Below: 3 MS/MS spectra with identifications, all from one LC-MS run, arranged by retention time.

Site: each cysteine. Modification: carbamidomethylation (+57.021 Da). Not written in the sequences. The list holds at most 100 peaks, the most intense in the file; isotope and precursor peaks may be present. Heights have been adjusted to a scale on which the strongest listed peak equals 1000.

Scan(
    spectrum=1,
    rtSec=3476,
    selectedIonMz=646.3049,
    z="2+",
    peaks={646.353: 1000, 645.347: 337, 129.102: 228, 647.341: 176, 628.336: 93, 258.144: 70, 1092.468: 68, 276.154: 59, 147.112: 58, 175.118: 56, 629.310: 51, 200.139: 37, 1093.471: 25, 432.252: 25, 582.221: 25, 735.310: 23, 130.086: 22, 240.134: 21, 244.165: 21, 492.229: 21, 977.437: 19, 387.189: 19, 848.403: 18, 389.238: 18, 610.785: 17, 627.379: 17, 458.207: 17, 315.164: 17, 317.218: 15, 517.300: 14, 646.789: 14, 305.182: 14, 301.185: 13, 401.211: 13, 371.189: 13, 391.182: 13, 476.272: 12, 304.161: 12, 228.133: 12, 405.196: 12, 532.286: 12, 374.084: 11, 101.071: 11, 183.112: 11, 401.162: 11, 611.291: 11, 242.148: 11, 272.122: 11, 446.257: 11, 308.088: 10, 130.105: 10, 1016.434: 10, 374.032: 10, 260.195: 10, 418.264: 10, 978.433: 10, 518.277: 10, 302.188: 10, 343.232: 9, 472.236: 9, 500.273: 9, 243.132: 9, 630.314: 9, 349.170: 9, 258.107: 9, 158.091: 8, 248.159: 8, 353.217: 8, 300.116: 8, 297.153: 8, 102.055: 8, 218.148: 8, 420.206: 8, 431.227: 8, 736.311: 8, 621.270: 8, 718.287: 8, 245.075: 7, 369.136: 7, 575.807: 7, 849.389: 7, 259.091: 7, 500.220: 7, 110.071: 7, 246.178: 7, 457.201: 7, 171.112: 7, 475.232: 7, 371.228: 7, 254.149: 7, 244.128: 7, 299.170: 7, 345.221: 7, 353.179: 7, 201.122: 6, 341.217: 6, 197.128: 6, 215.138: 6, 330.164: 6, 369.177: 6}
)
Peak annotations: 102.055 is imm(E), 129.102 is y(1)-18, 130.086 is y(1)-17, 130.105 is y(1)-18 iso1, 147.112 is y(1), 183.112 is b(2)-17, 200.139 is b(2), 258.144 is y(2)-18, 276.154 is y(2), 297.153 is b(3)-18, 315.164 is b(3), 391.182 is y(3), 492.229 is y(4), 500.220 is b(9)-17^2+, 610.785 is y(10)^2+, 611.291 is y(10)^2+ iso1, 621.270 is y(5), 718.287 is y(6)-17, 735.310 is y(6), 736.311 is y(6) iso1, 848.403 is y(7), 977.437 is y(8), 978.433 is y(8) iso1, 1092.468 is y(9), 1093.471 is y(9) iso1
Leading candidate: AKDELNETDEK (prob. 99%)
PTMs: none

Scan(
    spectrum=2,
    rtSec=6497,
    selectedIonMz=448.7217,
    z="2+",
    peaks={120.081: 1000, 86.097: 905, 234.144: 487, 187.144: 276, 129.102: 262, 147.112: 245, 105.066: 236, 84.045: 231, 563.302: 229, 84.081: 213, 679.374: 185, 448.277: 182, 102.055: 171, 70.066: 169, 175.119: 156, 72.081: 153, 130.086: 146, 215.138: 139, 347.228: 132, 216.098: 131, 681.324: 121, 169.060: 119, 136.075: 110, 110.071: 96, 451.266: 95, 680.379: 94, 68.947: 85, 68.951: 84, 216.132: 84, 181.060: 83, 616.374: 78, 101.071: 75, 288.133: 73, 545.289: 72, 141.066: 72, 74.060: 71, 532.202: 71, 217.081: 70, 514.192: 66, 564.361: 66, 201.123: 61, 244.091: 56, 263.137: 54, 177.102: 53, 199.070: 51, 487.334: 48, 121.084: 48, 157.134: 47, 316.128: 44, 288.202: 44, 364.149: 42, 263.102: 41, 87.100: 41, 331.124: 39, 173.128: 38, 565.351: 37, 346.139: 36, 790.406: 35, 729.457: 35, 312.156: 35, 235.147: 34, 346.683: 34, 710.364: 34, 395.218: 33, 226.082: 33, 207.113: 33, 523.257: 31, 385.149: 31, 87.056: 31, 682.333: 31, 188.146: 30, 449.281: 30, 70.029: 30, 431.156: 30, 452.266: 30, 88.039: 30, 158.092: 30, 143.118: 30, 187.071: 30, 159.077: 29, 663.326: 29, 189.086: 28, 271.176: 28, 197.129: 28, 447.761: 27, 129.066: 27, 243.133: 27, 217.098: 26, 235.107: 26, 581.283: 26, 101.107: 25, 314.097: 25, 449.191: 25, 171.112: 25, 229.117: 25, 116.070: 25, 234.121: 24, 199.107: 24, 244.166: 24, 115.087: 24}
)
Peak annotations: 74.060 is imm(T), 84.045 is imm(E-18), 84.081 is imm(K-17), 86.097 is imm(L/I), 87.100 is imm(L/I) iso1, 88.039 is imm(D), 101.107 is imm(K), 102.055 is a(1), 120.081 is imm(F), 121.084 is imm(F) iso1, 129.102 is y(1)-18, 130.086 is y(1)-17, 147.112 is y(1), 159.077 is a(2), 169.060 is b(2)-18, 173.128 is int. IS-28, 187.071 is b(2), 187.144 is int. TI-28, 188.146 is int. TI-28 iso1, 189.086 is int. DT-28, 197.129 is int. TI-18, 199.070 is int. DT-18, 201.123 is int. IS, 215.138 is int. TI, 216.132 is y(2)-18, 217.081 is int. DT, 234.144 is y(2), 235.107 is int. FD-28, 235.147 is y(2) iso1, 263.102 is int. FD, 316.128 is b(3)-18, 346.139 is int. FDT-18, 346.683 is y(6)-18^2+, 347.228 is y(3), 364.149 is int. FDT, 431.156 is b(4)-18, 532.202 is b(5)-18, 545.289 is y(5)-18, 563.302 is y(5), 710.364 is y(6)
Leading candidate: EGFDTISK (prob. 99%)
PTMs: none
Protein: 60 kDa heat shock protein, mitochondrial (hspd1, Q803B0)

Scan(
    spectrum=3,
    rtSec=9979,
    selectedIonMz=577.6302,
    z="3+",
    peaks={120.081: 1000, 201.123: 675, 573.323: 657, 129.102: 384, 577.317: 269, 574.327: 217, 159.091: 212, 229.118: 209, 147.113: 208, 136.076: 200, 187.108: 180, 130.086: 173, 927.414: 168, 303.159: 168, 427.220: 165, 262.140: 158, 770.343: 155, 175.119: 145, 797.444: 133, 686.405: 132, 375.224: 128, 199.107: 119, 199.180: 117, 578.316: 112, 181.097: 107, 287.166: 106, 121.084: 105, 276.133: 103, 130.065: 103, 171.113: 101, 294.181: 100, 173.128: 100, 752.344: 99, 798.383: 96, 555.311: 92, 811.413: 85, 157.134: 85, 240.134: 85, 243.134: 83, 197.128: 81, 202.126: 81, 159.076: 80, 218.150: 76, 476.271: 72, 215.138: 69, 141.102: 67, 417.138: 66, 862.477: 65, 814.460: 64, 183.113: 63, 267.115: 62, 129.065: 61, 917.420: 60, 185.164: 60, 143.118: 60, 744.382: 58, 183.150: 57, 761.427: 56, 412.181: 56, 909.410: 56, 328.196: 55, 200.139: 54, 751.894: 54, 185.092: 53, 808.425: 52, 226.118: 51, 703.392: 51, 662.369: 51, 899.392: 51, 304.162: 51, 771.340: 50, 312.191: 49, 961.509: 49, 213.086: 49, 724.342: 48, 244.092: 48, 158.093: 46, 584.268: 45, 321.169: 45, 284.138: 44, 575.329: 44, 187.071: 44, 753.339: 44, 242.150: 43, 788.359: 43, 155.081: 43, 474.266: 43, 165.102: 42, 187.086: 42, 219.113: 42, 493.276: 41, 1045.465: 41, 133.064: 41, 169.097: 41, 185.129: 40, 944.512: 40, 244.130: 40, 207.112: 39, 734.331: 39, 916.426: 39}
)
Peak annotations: 120.081 is imm(F), 121.084 is imm(F) iso1, 129.102 is y(1)-18, 130.086 is y(1)-17, 147.113 is y(1), 159.091 is imm(W), 240.134 is b(2)-18, 244.130 is y(2)-18, 262.140 is y(2), 287.166 is y(5)^2+, 294.181 is int. IPT-18, 312.191 is int. IPT, 375.224 is y(3), 412.181 is b(4)-18, 427.220 is int. PTID, 476.271 is y(4), 555.311 is y(5)-18, 573.323 is y(5), 574.327 is y(5) iso1, 575.329 is y(5) iso2, 584.268 is b(6), 686.405 is y(6), 752.344 is b(7)-18, 770.343 is b(7), 771.340 is b(7) iso1, 797.444 is y(7)-17, 814.460 is y(7), 899.392 is b(8)-18, 917.420 is b(8), 944.512 is y(8)-17, 1045.465 is b(9)
Leading candidate: EKGDGPWFQIPTIDK (prob. 99%)
PTMs: none
Protein: NADH dehydrogenase [ubiquinone] 1 beta subcomplex subunit 5, mitochondrial isoform X1 (ndufb5, A0AC58JSR1)

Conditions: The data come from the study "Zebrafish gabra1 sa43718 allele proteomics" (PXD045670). The sample comes from Danio rerio. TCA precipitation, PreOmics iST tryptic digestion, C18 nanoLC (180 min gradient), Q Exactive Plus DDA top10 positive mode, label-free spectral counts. Experimental condition: material: whole brain homogenate. Digested with trypsin.